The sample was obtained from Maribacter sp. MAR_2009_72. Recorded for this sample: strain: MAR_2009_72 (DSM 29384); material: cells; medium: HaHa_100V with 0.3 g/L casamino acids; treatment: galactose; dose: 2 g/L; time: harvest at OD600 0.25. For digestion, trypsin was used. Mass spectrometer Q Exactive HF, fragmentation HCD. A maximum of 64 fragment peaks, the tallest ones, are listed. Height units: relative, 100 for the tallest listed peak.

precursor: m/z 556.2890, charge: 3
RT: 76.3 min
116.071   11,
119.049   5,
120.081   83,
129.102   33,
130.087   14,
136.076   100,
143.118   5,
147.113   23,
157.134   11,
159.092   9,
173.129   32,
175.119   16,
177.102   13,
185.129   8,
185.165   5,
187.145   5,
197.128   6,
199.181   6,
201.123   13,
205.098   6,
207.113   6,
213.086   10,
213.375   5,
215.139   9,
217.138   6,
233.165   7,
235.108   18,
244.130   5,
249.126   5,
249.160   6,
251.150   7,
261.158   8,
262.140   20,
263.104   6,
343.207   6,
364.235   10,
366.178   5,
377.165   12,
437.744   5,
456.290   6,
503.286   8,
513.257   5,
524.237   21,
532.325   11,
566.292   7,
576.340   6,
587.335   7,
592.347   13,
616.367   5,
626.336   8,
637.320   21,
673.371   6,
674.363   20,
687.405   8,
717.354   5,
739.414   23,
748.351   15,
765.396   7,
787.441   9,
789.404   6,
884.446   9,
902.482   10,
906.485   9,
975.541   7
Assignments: y1 at 147.11 | y2 at 262.14 | y3 at 377.17 | y4 at 524.24 | y5 at 637.32 | b3 at 364.24 | b5 at 592.35 | b6 at 739.41 | b7 at 902.48 | y1-H2O at 129.10 | y1-NH3 at 130.09 | y2-H2O at 244.13 | y6-NH3 at 748.35 | a2 at 199.18 | int(LF-CO) at 233.17 | int(DF-CO) at 235.11 | int(IH) at 251.15 | int(LF) at 261.16 | int(DF) at 263.10 | int(HID) at 366.18 | imm F at 120.08 | imm Y at 136.08
Possible identities:
  IIHIDFYQLFDDK [0.99]
Modifications: none
Molecular formula: C80H115N17O22
Theoretical neutral mass: 1665.8403 Da
Error: +2.9 ppm
Neutral mass: 1665.845 Da